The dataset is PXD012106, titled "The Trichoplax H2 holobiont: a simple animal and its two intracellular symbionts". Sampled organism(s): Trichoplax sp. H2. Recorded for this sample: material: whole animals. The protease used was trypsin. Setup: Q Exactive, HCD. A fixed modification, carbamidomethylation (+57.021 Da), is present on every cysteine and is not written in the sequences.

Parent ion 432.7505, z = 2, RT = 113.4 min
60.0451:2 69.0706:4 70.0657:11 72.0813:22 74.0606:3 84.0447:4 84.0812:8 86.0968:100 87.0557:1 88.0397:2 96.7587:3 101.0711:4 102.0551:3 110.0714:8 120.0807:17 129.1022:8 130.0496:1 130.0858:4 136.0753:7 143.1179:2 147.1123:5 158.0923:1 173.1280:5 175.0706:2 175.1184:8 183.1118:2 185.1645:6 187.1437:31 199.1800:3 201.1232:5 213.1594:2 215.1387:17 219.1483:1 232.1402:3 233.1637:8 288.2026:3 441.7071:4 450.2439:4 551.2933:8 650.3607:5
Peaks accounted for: {"86.10": "immonium L/I", "187.14": "a2", "72.08": "immonium V", "215.14": "b2", "120.08": "immonium F", "175.12": "y1", "551.29": "y5", "185.16": "int. LV-CO", "650.36": "y6", "201.12": "int. VT", "173.13": "int. VT-CO", "450.24": "y4", "74.06": "a1", "183.11": "int. VT-H2O", "213.16": "int. LV", "158.09": "y1-NH3"}
Proposed sequence: TLVTGFAR
Confidence: 99%
Mods: none
Chemical formula: C39H65N11O11
Precursor mass error: -0.1 ppm
Matched intensity: 70%
Bonds covered: 4 of 7